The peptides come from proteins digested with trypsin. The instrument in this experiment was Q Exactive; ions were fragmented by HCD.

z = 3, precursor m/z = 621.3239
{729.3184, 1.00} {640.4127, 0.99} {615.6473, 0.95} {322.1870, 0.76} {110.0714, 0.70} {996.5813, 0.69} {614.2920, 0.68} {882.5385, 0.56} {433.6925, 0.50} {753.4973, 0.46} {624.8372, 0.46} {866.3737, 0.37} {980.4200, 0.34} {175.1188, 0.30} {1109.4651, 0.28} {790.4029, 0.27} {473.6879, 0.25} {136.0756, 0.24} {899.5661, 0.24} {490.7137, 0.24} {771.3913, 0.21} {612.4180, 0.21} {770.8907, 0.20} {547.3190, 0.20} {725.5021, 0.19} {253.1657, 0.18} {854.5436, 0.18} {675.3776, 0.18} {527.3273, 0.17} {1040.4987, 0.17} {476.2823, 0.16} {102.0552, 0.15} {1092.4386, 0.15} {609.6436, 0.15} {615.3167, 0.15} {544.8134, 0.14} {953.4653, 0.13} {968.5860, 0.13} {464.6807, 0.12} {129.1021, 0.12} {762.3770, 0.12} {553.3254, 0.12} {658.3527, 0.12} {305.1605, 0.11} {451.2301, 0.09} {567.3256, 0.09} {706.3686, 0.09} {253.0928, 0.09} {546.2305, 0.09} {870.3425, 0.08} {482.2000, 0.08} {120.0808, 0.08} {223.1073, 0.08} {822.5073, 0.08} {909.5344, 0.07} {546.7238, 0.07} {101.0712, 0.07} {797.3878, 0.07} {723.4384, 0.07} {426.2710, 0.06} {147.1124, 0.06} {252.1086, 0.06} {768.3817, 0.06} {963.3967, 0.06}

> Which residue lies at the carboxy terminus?
Arginine (R).

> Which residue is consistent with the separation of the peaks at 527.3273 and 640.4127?
A difference of 113.0854 is observed; it matches leucine or isoleucine (L/I), residue mass 113.0841.

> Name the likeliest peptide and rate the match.
  LRVTGLIENHDYEFR, 99%

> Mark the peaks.
729.3184 is y5+ | 640.4127 is b6+ | 615.6473 is precursor-NH3+++ | 322.1870 is y2+ | 110.0714 is immonium H | 996.5813 is b9+ | 614.2920 is y4+ | 882.5385 is b8+ | 433.6925 is y6++ | 753.4973 is b7+ | 624.8372 is b11++ | 866.3737 is y6+ | 980.4200 is y7+ | 175.1188 is y1+ | 1109.4651 is y8+ | 136.0756 is immonium Y | 490.7137 is y7++ | 771.3913 is b13++ 13C | 612.4180 is a6+ | 770.8907 is b13++ | 725.5021 is a7+ | 253.1657 is b2-NH3+ | 854.5436 is a8+ | 527.3273 is b5+ | 102.0552 is immonium E | 1092.4386 is y8-NH3+ | 615.3167 is precursor-H2O+++ | 968.5860 is a9+ | 762.3770 is b13-NH3++ | 305.1605 is y2-NH3+ | 451.2301 is y3+ | 567.3256 is b10++ | 706.3686 is b12++ | 253.0928 is HD internal | 546.2305 is y8-H2O++ | 482.2000 is y7-NH3++ | 120.0808 is immonium F | 546.7238 is y8-NH3++ | 252.1086 is NH internal | 963.3967 is y7-NH3+

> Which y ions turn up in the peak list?
y1, y2, y3, y4, y5, y6, y7 and y8.

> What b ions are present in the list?
b5, b6, b7, b8, b9, b10, b11, b12 and b13.

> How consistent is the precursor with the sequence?
+0.9 ppm, based on a calculated m/z of 621.3234.

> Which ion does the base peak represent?
The ion y5+ accounts for m/z 729.3184: the last 5 residues (DYEFR), charge 1+.